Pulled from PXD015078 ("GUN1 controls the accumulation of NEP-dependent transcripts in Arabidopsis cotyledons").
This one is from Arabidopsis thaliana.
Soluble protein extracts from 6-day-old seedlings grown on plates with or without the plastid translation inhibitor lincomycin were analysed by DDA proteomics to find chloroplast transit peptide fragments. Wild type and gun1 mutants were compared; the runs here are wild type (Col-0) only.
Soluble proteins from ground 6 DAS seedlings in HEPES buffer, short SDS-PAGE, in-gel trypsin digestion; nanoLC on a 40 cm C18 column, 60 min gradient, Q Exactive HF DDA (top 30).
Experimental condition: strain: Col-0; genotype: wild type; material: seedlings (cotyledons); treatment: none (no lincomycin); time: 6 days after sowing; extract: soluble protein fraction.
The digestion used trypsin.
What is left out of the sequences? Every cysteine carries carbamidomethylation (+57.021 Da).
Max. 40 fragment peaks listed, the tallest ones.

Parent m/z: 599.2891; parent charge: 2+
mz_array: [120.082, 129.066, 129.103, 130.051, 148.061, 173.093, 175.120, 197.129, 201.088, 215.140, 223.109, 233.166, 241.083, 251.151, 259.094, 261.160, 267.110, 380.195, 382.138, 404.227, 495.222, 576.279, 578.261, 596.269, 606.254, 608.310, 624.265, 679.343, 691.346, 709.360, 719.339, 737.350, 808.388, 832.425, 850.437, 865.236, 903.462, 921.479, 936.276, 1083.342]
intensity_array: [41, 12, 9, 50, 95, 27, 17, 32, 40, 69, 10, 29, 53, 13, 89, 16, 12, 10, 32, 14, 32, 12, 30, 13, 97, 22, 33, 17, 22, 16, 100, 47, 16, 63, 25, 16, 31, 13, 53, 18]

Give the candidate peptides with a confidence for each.
- EIDEHLLAEE | high, 95%

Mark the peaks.
y1-H2O = 130.051, y1 = 148.061, internal AE-CO = 173.093, internal AE = 201.088, a2 = 215.140, internal HL = 251.151, y2-H2O = 259.094, internal EH = 267.110, internal EHL = 380.195, internal DEH = 382.138, internal IDEH = 495.222, a5 = 596.269, b5-H2O = 606.254, b5 = 624.265, a6 = 709.360, b6-H2O = 719.339, b6 = 737.350, b7-H2O = 832.425, b7 = 850.437, b8-H2O = 903.462, b8 = 921.479

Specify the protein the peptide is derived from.
MLP-like protein 28 (MLP28, Q9SSK9), residues 164 to 173 (shared; other genes: 7).

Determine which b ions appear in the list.
b5, b6, b7 and b8.

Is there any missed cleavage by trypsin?
Count: 0.